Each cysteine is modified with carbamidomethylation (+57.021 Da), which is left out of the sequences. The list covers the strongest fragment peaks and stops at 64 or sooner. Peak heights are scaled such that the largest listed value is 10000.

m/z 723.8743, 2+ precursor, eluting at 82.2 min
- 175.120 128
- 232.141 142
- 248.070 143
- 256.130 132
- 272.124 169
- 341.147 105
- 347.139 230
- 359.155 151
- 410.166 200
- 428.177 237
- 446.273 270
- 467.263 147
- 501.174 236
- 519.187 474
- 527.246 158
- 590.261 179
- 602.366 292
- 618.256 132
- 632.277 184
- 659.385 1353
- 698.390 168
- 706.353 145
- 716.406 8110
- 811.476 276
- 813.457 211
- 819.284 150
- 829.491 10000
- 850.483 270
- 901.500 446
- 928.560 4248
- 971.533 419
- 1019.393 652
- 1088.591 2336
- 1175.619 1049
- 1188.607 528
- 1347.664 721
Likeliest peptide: VGDSCVLGGGVTIGR
ID confidence: near certain
Theoretical neutral mass: 1445.7297 Da
Mass error: +3.0 ppm
Explained intensity: 89%
Backbone bonds with an ion: 11 of 14
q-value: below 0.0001
Protein: Translation initiation factor eIF2B subunit epsilon (BN1205_021550, B6KDU7)
Species: Toxoplasma gondii
Residues whose order the peaks leave open: G2-D3, G10-V11, T12-I13
Assigned peaks:
175.120 y1
232.141 y2
248.070 int SC
272.124 b3
341.147 b4-H2O
347.139 int SCV
359.155 b4
446.273 y4
501.174 b5-H2O
519.187 b5
590.261 a6
602.366 y6
618.256 b6
659.385 y7
698.390 y8-H2O
716.406 y8
811.476 y9-H2O
829.491 y9
928.560 y10
1088.591 y11
1175.619 y12
1347.664 y14

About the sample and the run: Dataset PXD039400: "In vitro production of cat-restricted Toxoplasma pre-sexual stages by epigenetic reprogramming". Organisms in this study: Homo sapiens and Toxoplasma gondii RH. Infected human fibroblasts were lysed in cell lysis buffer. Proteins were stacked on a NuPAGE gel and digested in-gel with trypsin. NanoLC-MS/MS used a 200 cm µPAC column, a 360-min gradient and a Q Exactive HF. The protease used was trypsin. Instrument for these spectra: Q Exactive HF.